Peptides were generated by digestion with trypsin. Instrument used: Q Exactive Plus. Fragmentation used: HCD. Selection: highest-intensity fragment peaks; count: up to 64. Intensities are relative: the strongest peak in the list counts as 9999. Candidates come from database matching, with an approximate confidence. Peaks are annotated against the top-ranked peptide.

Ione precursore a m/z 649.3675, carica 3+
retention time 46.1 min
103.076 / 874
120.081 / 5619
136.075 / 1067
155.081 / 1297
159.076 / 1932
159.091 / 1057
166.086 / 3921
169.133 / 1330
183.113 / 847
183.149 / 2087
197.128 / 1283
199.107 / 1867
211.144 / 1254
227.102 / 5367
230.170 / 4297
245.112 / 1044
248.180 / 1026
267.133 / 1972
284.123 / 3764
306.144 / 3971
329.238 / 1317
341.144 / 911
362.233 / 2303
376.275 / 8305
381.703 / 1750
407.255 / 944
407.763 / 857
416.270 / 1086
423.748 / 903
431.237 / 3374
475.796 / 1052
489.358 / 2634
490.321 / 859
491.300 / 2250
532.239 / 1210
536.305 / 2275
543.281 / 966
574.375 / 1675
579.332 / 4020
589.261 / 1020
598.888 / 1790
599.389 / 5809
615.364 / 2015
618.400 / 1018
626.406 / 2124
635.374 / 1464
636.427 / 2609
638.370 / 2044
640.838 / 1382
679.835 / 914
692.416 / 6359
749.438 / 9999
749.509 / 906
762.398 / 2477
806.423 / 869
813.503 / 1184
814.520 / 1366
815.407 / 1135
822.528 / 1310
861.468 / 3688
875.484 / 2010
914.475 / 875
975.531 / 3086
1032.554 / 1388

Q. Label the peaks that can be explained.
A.
376.275 y(1)
536.305 y(2)
635.374 y(3)
861.468 y(5)
431.237 y(5)²⁺
615.364 b(4)
762.398 b(5)
875.484 b(6)
230.170 intact tag

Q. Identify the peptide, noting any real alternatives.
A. [TMT6plex]-TVNAM[Oxidation]LPLPEVC[Carbamidomethyl]K[TMT6plex]
How sure: very strong, 98%

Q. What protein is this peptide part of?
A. Thymidylate kinase (tmk, A0ABX6NF78), residues 187 to 199.

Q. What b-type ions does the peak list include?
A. b4, b5 and b6.